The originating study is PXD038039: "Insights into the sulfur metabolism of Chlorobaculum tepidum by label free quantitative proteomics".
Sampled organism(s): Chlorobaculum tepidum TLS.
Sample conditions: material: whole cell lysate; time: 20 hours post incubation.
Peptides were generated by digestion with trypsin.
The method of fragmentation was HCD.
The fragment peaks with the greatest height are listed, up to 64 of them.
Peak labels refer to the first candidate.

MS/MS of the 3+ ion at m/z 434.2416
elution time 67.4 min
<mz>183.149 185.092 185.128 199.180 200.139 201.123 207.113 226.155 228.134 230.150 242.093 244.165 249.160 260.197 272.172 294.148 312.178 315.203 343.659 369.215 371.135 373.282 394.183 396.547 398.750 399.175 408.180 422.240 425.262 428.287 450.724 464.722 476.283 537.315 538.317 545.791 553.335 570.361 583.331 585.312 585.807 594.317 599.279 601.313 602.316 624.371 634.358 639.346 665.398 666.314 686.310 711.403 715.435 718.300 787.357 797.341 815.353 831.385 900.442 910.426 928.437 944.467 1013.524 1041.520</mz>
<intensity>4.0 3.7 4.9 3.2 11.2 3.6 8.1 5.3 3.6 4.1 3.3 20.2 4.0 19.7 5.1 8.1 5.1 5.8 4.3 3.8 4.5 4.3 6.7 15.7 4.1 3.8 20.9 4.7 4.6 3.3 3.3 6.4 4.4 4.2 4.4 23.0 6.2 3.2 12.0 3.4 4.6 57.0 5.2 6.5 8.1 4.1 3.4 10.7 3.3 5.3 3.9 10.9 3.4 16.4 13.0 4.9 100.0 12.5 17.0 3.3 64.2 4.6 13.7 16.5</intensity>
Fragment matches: 260.20 is y2 +IK; 373.28 is y3 +I; 545.79 is y9^2+; 594.32 is y10^2+ +P; 396.55 is y10^3+; 928.44 is b8; 464.72 is b8^2+; 1041.52 is b9 +I; 585.31 is y10-18^2+; 585.81 is y10-17^2+; 910.43 is b8-18; 183.15 is a2; 900.44 is a8; 1013.52 is a9; 599.28 is internal-PSREE; 686.31 is internal-PSREES
Proposed sequence: LPSREESEIIK - secure
Modifications: none; Chemical formula: C56H97N15O20; Calculated monoisotopic mass: 1299.7034 Da; Precursor error: -0.4 ppm; Cleavages seen: 4 of 10; Protein: Citrate lyase, subunit2 (CT1088, Q8KDG2); Position in protein: 398-408; Precursor neutral mass: 1299.703 Da